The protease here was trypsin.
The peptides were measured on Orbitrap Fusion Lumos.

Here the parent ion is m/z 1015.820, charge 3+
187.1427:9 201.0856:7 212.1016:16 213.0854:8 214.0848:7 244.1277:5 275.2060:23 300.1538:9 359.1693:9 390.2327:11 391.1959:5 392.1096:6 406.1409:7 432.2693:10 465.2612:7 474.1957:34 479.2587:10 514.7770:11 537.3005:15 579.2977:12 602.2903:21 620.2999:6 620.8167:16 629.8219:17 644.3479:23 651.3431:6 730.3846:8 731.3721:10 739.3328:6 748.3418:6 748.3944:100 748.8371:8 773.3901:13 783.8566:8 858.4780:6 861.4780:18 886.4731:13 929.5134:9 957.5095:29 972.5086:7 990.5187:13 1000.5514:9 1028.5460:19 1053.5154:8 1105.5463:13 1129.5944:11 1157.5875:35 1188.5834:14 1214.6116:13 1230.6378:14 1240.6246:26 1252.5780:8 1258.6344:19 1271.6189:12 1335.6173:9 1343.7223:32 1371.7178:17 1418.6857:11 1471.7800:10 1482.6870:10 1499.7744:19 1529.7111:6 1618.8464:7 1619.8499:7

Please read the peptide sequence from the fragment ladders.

From precursor m/z 1015.820 and charge 3+, the neutral mass comes to 3044.438 Da.

y ions: C-terminus first, starting mass water plus a proton (19.018):
y2 275.2060: +256.1882 = a mass that would fit K + K
y3 390.2327: +115.0267 = D
y4 537.3005: +147.0678 = F
y5 651.3431: +114.0426 = N
y6 748.3944: +97.0513 = P
y7 861.4780: +113.0836 = L/I
y8 990.5187: +129.0407 = E
y9 1105.5463: +115.0276 = D
y10 1252.5780: +147.0317 = M(+15.99)
Gap from the last y ion to MH+: 1792.87 = a gap, left open

The b series goes from the N-terminus, and its starting value is a proton (1.007):
b(n) 432.2693: +431.2620 = a gap, left open
b(n) 644.3479: +212.0786 = possibly D + P (order not shown)
b(n) 773.3901: +129.0422 = E
b(n) 886.4731: +113.0830 = L/I
b(n) 957.5095: +71.0364 = A
b(n) 1028.5460: +71.0365 = A
b(n) 1157.5875: +129.0415 = E
b(n) 1258.6344: +101.0469 = T
b(n) 1371.7178: +113.0834 = L/I
b(n) 1499.7744: +128.0566 = Q

Across the two ladders, b 1499.7744 to the complement of y 1252.5780: 294.10 = possibly F + M(+15.99), or M + Y (order not shown)

What the steps support is [gap 431.2620][gap 212.0786]ELAAETLQ[gap 294.10]M(+15.99)DELPNFD[gap 256.1882]; they leave the rest open. I and L are not distinguished.

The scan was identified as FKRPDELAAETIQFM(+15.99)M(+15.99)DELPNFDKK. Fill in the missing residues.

Gap 431.2620 -> FKR (431.264)
Gap 212.0786 -> PD (212.080)
Gap 294.10 -> FM(+15.99) (294.104)
Gap 256.1882 -> KK (256.190)
Total: 3044.462 Da calculated, 3044.438 Da from the precursor.

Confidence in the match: 0.99
Peaks accounted for: 275.2060 y2+; 390.2327 y3+; 537.3005 y4+; 651.3431 y5+; 748.3944 y6+; 861.4780 y7+; 990.5187 y8+; 1105.5463 y9+; 1252.5780 y10+; 432.2693 b3+; 644.3479 b5+; 773.3901 b6+; 886.4731 b7+; 957.5095 b8+; 479.2587 b8++; 1028.5460 b9+; 514.7770 b9++; 1157.5875 b10+; 579.2977 b10++; 1258.6344 b11+; 629.8219 b11++; 1371.7178 b12+; 1499.7744 b13+; 730.3846 y6-H2O+; 731.3721 y6-NH3+; 972.5086 y8-H2O+; 1188.5834 y10-CH4SO+; 1335.6173 y11-CH4SO+; 1482.6870 y12-CH4SO+; 1240.6246 b11-H2O+; 620.8167 b11-H2O++; 858.4780 a7+; 929.5134 a8+; 1000.5514 a9+; 1129.5944 a10+; 1230.6378 a11+; 1343.7223 a12+; 1471.7800 a13+; 201.0856 internal-AE; 212.1016 internal-PN; 213.0854 internal-PD; 244.1277 internal-DK; 359.1693 internal-PNF; 391.1959 internal-FDK; 392.1096 internal-M(+15.99)DE; 474.1957 internal-PNFD; 602.2903 internal-PNFDK